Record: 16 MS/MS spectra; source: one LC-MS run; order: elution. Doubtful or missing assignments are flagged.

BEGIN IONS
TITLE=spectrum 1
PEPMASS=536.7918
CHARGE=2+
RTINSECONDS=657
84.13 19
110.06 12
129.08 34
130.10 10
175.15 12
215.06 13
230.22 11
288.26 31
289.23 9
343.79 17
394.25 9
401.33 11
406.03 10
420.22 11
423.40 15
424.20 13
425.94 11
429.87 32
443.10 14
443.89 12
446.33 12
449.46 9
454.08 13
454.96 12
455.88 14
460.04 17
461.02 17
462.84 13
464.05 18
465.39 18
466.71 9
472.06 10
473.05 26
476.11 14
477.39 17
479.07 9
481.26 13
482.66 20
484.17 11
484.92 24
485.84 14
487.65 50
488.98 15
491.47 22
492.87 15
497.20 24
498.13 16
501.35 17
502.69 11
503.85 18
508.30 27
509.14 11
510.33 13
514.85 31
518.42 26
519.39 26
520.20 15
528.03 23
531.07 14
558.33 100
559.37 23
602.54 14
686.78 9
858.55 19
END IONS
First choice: VDATKPQASR (probable)
Calculated mass: 1071.5673 Da | Protein: Putative rRNA methyltransferase (TGME49_207990, S8GUX4) | Protein positions: 184-193 | Residues the ladder does not order: P6-S9
Explained peaks:
y5: 558.33
y9^2: 487.65
y8^2: 429.87
b5-H2O: 497.20
p-H2O^2: 528.03
y5 iso1: 559.37
y8: 858.55
y6^2: 343.79
b2: 215.06
y1: 175.15
y7^2: 394.25

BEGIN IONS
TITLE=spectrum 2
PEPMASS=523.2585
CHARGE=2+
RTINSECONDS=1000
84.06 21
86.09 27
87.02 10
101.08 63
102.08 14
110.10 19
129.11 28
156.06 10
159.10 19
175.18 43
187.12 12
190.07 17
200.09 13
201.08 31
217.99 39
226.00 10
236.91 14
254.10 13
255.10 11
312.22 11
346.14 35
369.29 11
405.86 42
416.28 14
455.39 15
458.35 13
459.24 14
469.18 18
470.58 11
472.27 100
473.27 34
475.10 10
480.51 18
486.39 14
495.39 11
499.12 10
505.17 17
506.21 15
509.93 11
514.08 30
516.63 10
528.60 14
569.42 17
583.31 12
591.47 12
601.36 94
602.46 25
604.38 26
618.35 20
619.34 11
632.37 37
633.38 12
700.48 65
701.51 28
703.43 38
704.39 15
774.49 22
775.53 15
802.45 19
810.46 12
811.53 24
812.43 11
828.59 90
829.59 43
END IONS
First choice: no peptide assigned

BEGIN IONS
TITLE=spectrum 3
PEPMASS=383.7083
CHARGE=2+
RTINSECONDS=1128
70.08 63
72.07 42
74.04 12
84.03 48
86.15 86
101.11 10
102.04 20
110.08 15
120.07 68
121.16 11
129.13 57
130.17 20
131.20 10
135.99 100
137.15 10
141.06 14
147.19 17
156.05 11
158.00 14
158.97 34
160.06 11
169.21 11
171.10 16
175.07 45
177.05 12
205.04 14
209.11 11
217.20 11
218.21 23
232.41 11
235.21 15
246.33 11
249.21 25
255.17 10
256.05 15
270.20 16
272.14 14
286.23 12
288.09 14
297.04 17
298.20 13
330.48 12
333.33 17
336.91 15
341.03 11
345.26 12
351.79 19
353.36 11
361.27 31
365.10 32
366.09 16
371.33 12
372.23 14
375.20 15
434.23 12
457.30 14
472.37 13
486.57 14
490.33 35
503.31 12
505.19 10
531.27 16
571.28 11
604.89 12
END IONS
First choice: no confident match

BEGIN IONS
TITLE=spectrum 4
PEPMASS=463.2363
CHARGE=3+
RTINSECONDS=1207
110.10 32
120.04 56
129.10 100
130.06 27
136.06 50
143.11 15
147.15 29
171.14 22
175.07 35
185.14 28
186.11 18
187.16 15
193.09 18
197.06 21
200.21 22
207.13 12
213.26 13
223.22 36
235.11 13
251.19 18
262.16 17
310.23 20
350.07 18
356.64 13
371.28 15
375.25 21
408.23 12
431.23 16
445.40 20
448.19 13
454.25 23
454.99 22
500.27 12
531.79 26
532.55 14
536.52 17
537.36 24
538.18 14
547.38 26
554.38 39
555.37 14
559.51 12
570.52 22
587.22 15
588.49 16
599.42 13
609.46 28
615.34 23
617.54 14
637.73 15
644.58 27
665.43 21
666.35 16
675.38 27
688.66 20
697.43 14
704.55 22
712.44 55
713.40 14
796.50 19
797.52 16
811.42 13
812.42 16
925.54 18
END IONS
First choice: IVLHNSDFSNNK (probable)
Calculated mass: 1386.6892 Da | Protein: Clathrin heavy chain (TGME49_290950, S8G8J0) | Protein positions: 1043-1054 | Residues the ladder does not order: S6-D7, F8-S9
Explained peaks:
y1-H2O: 129.10
imm(F): 120.04
imm(H): 110.10
y1: 147.15
a2: 185.14
y5: 609.46
y9^2: 531.79
y3: 375.25
y8: 925.54
y10^2: 588.49
y11^2: 637.73
y7: 811.42
b2: 213.26

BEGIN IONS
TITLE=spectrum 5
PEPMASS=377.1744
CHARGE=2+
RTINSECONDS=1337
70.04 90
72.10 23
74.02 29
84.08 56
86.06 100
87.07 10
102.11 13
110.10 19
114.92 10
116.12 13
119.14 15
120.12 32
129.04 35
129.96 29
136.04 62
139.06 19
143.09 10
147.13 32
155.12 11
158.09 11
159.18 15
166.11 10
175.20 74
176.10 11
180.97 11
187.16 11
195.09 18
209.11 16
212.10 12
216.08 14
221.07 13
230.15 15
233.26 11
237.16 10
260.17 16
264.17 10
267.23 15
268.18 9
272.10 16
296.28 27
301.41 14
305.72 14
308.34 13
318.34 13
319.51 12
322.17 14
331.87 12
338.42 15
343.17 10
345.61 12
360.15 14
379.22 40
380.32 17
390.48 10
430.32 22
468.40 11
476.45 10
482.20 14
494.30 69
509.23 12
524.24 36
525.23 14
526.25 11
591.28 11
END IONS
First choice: unknown

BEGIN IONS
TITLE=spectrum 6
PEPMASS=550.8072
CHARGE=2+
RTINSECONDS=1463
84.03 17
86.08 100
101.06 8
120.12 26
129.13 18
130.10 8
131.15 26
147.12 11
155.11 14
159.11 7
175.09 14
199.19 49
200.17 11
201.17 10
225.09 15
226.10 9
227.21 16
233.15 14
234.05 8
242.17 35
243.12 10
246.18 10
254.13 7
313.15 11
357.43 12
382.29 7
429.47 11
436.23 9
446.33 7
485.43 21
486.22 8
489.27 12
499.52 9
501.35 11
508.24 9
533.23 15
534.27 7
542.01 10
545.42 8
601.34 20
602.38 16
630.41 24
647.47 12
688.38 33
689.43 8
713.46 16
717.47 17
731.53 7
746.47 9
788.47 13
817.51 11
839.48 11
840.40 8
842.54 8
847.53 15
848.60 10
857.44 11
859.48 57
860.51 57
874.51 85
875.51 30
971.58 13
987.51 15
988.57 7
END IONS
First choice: LQAASPSSALR (confident)
Calculated mass: 1099.5986 Da | Protein: Cupin domain-containing protein (TGME49_213040, S8F8V9) | Protein positions: 1055-1065 | Residues the ladder does not order: S8-L10
Explained peaks:
y9: 859.48
b2: 242.17
y6: 630.41
y7: 717.47
y5: 533.23
b2-NH3: 225.09
y10: 987.51
y1: 175.09
y8: 788.47
b3: 313.15
p-H2O^2: 542.01
y9-NH3: 842.54
y4: 446.33
y10 iso1: 988.57

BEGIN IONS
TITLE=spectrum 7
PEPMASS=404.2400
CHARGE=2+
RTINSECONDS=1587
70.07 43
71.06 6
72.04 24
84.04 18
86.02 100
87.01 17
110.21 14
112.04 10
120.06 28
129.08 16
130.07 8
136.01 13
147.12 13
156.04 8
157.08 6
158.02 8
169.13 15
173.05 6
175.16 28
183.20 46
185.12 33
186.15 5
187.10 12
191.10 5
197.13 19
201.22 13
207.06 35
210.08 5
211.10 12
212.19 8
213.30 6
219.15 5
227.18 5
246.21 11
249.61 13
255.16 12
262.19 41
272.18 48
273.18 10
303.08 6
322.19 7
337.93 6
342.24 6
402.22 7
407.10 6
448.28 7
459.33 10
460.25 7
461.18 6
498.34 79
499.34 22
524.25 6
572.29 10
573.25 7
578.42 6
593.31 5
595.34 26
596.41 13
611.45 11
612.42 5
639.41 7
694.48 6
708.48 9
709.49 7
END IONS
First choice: VPIPEPR (probable) or VPLPEPR (unlikely)
The sequence fits with Ile and with Leu.
Calculated mass: 806.4650 Da | Residues the ladder does not order: P4-E5
Explained peaks, taking the likeliest candidate:
imm(L/I): 86.02
y4: 498.34
y2: 272.18
imm(P): 70.07
y1: 175.16
y4 iso1: 499.34
b2: 197.13
a2: 169.13
y4^2: 249.61
y2-NH3: 255.16
y5: 611.45
y6: 708.48
y1-NH3: 158.02
y5-H2O: 593.31
y5 iso1: 612.42

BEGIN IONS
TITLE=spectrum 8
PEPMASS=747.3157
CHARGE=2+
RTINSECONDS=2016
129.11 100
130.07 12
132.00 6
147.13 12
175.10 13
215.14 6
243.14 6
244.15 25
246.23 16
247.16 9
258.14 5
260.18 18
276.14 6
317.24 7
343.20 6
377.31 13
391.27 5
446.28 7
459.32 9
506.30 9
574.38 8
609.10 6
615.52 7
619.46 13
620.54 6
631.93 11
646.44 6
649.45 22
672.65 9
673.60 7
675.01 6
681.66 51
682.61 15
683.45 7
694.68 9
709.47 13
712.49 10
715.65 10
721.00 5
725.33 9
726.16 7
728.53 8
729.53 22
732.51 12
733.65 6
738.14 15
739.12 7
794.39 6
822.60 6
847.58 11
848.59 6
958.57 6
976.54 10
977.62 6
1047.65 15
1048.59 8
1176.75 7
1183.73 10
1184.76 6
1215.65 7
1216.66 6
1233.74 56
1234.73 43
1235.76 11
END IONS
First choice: not identified

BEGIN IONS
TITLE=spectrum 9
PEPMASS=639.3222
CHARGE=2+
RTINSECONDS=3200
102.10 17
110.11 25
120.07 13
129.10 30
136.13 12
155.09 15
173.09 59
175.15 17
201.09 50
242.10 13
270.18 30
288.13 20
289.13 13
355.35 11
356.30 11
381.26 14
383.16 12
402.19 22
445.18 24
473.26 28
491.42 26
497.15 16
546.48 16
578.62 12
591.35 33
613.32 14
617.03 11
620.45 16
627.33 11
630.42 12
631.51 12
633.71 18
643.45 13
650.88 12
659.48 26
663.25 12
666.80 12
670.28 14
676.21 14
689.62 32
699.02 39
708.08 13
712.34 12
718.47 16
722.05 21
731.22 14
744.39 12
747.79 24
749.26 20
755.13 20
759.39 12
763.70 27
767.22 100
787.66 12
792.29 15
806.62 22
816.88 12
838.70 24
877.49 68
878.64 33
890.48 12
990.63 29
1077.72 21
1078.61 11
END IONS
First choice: not identified

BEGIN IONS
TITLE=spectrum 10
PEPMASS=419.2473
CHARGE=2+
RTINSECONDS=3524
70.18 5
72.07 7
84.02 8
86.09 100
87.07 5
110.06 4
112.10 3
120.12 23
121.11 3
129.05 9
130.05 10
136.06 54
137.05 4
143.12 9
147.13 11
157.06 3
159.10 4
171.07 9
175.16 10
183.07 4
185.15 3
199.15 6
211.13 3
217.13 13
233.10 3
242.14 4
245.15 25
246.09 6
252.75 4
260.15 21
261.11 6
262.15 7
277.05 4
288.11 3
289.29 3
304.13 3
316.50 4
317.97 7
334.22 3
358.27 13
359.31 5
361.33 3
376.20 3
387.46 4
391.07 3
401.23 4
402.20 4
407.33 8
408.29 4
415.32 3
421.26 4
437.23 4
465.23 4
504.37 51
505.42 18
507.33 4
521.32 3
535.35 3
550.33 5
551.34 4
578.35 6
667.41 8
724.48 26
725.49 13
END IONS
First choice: LGYPFLK (probable)
Calculated mass: 836.4796 Da | Protein: S1 RNA binding domain-containing protein (TGME49_286620, S8GGP0) | Protein positions: 1088-1094 | Residues the ladder does not order: none
Explained peaks:
imm(Y): 136.06
y4: 504.37
y6: 724.48
imm(F): 120.12
y2: 260.15
y4 iso1: 505.42
y6 iso1: 725.49
y1: 147.13
y1-NH3: 130.05
b2: 171.07
a2: 143.12
y1-H2O: 129.05
y3: 407.33
y5: 667.41
b5: 578.35
imm(P): 70.18
a5: 550.33
b3: 334.22

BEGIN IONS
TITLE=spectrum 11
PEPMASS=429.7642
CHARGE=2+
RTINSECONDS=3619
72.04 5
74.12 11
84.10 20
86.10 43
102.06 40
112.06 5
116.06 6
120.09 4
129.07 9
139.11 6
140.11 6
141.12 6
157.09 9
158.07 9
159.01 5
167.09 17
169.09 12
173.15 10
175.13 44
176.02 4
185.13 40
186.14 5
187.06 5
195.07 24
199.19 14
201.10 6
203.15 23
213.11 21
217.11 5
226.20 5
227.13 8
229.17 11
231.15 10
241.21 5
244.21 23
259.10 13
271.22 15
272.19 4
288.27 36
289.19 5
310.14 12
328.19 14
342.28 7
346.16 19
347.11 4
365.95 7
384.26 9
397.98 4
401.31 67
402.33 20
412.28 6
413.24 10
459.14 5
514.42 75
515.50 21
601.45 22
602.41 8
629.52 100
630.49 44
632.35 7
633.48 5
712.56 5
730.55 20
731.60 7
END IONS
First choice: unassigned

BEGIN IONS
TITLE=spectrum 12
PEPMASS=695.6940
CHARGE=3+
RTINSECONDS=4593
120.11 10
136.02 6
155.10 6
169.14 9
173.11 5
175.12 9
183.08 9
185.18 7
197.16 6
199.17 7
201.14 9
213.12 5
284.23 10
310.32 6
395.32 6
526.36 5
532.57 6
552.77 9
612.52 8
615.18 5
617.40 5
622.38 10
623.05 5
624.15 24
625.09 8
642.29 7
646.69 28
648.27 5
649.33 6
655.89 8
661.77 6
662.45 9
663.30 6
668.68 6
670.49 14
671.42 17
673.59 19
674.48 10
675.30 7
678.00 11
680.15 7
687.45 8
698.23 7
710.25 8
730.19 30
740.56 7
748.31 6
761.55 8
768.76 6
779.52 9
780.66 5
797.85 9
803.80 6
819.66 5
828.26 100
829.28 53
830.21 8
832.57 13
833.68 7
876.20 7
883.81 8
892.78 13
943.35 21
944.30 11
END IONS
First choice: EATEPVLVGLDEEMQLRR (confident)
Calculated mass: 2084.0572 Da | Protein: Uncharacterized protein (TGME49_224700, S8F0H4) | Protein positions: 1093-1110 | Residues the ladder does not order: E1-A2, G9-E12, E13-R17
Explained peaks:
y14^2: 828.26
y12^2: 730.19
y10^2: 624.15
y16^2: 943.35
y11^2: 673.59
y15^2: 892.78
y6: 832.57
b3-H2O: 284.23
y1: 175.12
y13^2: 779.52
b2-H2O: 183.08
b2: 201.14
b7: 740.56
y6 iso1: 833.68
a2: 173.11

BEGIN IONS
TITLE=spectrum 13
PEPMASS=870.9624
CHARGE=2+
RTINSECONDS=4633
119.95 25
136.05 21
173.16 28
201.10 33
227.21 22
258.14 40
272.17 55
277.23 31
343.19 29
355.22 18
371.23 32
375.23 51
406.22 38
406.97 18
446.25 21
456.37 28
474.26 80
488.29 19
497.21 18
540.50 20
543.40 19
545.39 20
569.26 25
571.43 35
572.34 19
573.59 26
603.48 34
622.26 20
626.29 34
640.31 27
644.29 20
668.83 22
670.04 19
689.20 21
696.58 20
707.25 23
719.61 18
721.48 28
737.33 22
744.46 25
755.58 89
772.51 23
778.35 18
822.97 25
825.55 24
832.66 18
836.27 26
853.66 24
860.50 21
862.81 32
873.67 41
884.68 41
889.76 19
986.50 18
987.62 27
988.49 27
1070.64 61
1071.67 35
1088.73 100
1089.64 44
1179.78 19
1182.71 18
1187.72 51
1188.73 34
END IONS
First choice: SLAAAEQWEPSPLTLK (confident)
Calculated mass: 1739.9094 Da | Protein: Uncharacterized protein (TGME49_266840, S8G7B2) | Protein positions: 286-301 | Residues the ladder does not order: S1-L2, A5-E6, P10-S11, L13-K16
Explained peaks:
y7: 755.58
y4: 474.26
y9: 1070.64
b3: 272.17
y8: 884.68
y5: 571.43
y9 iso1: 1071.67
b2: 201.10
p-NH3^2: 862.81
b4: 343.19
a2: 173.16
y4-H2O: 456.37
b6: 543.40
b9: 986.50

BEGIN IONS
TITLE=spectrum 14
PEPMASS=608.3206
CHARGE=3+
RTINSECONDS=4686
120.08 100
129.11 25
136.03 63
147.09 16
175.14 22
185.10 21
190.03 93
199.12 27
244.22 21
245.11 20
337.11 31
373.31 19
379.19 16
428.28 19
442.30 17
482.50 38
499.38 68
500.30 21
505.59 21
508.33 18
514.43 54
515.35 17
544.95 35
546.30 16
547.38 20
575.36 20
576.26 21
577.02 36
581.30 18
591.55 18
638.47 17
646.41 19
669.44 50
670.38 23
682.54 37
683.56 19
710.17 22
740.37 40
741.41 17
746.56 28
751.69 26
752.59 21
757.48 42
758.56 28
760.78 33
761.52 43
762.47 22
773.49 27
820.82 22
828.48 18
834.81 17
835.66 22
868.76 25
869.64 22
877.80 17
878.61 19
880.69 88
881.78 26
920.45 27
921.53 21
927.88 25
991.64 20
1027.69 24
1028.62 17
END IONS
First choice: no peptide assigned

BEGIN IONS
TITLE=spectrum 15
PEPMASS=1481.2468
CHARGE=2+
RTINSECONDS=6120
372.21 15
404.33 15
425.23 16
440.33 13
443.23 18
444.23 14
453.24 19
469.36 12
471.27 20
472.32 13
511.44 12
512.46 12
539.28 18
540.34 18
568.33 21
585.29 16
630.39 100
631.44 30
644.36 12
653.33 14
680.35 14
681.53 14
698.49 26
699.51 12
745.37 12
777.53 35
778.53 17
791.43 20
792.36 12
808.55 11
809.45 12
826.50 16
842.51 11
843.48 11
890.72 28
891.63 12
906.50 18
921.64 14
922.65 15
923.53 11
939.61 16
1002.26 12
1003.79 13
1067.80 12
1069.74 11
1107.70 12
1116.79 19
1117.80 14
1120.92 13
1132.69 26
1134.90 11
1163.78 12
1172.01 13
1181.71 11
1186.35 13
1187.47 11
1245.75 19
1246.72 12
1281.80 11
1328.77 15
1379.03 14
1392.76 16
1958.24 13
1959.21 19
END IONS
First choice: no peptide assigned

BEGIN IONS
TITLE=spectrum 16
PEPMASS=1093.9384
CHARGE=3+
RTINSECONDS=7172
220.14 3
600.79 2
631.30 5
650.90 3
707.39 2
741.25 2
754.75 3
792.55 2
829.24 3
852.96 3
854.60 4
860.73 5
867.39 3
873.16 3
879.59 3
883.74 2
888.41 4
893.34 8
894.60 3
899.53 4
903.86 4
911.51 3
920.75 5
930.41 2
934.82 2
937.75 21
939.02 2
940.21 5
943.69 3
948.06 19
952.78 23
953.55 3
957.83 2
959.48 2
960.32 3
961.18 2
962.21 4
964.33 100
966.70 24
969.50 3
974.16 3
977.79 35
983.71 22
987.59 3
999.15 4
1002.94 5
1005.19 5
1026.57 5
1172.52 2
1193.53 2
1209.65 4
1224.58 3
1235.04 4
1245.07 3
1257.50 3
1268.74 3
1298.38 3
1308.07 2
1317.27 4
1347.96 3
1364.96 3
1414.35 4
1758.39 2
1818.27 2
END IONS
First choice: no peptide assigned

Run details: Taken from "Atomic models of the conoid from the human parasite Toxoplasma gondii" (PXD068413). The origin of the sample is Toxoplasma gondii. Protein cleavage by trypsin. Mass spectrometer: Orbitrap Eclipse. Fragment tolerance: 0.5 m/z.